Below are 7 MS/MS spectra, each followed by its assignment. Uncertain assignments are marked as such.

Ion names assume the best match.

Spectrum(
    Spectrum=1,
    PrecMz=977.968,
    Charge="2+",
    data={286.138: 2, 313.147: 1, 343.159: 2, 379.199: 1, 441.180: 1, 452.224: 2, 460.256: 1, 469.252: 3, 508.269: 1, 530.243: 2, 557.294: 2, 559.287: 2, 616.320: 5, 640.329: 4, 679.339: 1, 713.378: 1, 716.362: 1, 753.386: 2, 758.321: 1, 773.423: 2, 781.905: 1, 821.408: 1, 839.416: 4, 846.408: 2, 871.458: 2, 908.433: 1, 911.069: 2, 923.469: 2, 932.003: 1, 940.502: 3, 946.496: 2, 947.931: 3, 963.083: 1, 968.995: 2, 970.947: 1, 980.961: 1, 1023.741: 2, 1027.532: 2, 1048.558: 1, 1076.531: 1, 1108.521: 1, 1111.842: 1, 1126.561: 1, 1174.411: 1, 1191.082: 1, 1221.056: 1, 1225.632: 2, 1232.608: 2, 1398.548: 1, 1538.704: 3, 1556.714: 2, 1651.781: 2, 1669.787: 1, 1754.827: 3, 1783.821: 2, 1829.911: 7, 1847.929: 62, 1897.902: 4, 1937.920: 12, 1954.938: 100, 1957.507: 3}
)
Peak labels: none made
Rank 1: unassigned

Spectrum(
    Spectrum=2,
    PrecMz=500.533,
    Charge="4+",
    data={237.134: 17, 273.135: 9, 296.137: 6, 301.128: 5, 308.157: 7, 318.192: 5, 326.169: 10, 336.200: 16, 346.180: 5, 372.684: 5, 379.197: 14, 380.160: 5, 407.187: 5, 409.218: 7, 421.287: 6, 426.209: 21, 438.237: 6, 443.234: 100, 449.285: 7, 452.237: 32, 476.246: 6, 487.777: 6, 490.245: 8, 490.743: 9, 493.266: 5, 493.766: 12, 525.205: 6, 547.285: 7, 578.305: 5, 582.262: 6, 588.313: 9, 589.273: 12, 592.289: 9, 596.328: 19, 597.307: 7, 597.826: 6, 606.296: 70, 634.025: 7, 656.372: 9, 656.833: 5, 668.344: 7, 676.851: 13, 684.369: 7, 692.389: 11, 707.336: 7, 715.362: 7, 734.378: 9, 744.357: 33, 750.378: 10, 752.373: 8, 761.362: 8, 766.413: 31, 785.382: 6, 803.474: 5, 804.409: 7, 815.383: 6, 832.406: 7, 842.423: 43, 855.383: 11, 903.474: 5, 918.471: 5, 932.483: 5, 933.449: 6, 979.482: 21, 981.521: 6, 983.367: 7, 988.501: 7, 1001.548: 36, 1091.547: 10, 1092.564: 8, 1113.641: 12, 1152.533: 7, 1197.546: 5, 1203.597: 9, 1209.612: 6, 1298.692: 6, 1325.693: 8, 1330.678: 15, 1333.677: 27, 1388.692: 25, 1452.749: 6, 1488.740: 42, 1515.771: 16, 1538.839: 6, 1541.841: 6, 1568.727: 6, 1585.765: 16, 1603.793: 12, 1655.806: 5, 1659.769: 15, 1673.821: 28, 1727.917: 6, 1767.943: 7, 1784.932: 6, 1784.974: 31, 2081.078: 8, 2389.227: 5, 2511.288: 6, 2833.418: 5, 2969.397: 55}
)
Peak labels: none made
Rank 1: unidentified

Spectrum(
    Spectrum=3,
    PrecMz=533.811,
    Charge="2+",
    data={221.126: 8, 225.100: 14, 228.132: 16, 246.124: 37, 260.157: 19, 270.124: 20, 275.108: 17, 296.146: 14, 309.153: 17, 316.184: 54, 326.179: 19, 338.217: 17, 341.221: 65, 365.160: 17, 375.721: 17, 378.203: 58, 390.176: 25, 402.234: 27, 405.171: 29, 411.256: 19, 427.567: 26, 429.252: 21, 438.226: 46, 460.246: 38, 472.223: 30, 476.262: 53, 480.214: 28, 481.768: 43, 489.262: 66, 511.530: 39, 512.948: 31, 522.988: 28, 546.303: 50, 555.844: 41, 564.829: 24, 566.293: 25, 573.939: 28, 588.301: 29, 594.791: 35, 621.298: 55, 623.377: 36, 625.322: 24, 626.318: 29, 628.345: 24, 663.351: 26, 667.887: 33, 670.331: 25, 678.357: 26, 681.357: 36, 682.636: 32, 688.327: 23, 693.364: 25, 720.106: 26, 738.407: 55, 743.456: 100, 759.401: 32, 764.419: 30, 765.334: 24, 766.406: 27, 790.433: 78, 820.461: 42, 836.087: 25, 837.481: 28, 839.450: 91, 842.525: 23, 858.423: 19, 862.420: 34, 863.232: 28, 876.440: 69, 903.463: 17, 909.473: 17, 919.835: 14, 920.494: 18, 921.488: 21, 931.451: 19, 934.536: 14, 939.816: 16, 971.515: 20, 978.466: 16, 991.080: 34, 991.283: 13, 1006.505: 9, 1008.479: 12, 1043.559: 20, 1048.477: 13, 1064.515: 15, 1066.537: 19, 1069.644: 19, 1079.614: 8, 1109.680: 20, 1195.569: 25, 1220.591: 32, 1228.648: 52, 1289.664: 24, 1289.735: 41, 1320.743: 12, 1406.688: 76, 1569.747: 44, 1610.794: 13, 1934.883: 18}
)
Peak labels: none made
Rank 1: unidentified

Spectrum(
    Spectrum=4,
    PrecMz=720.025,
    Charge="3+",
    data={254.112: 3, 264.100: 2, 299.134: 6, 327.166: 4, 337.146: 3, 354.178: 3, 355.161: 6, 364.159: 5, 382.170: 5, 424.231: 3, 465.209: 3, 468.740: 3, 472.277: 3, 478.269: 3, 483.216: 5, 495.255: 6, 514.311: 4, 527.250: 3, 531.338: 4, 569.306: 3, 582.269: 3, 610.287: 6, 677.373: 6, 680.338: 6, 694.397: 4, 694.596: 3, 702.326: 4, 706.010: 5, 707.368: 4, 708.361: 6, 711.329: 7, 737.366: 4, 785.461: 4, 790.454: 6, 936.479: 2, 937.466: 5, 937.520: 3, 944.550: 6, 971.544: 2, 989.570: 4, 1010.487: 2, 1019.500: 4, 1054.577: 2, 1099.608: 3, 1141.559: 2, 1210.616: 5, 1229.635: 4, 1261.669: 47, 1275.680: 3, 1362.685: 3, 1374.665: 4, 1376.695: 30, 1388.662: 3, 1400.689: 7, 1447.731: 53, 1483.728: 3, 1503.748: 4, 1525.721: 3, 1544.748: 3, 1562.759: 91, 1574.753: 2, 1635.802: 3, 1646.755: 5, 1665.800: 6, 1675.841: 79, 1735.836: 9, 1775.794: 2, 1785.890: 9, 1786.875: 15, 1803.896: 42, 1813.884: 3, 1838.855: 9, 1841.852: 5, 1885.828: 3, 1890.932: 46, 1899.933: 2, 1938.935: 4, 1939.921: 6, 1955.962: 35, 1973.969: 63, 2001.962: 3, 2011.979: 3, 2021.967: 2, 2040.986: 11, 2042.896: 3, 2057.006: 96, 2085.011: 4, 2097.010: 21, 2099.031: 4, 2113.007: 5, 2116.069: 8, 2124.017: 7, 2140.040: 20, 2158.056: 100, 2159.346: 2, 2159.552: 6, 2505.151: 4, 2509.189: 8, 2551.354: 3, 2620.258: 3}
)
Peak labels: none made
Rank 1: none found

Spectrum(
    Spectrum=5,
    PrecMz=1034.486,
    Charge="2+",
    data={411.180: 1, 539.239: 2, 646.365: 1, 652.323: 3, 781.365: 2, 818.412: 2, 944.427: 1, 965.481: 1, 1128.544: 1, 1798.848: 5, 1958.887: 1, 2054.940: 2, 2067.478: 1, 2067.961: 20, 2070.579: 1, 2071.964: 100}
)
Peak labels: none made
Rank 1: unknown

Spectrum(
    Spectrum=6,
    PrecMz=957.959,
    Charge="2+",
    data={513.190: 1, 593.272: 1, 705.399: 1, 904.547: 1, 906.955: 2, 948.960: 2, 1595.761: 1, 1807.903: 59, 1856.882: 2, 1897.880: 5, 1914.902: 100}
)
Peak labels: none made
Rank 1: not identified

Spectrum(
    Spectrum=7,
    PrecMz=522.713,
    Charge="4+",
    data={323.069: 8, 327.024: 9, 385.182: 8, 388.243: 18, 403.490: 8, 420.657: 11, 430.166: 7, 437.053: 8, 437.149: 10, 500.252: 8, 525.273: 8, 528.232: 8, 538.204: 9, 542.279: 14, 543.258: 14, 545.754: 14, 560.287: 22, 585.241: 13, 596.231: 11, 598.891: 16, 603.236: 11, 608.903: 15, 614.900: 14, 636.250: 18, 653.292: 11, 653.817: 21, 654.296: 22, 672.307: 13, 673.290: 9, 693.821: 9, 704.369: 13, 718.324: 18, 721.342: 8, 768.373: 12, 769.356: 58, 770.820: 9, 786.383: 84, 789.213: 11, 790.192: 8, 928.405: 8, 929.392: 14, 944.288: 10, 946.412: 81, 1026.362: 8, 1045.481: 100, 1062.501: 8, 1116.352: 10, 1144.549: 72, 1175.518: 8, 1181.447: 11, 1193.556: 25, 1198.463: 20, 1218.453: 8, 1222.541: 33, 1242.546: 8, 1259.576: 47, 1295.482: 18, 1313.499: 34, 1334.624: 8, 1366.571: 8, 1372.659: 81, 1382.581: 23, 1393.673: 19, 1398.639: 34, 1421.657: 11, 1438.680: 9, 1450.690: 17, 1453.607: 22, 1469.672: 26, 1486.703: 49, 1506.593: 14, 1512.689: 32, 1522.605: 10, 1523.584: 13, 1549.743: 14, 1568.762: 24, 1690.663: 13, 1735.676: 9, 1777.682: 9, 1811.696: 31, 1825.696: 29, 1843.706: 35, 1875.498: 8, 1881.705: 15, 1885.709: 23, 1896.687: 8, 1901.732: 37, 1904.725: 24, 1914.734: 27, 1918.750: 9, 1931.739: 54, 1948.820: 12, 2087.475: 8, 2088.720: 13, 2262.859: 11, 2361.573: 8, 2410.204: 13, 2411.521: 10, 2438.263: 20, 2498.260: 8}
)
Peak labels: none made
Rank 1: no confident match

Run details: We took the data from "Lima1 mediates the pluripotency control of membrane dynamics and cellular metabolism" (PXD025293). The sample under study is from Mus musculus. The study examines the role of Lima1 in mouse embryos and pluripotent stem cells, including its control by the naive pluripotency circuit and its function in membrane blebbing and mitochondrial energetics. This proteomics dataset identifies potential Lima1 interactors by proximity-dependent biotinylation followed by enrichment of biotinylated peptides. The proteins had been digested by trypsin. The instrument used was timsTOF Pro. These are deconvoluted peaks, so an ion of higher charge, the precursor included, can appear at its 1+ m/z.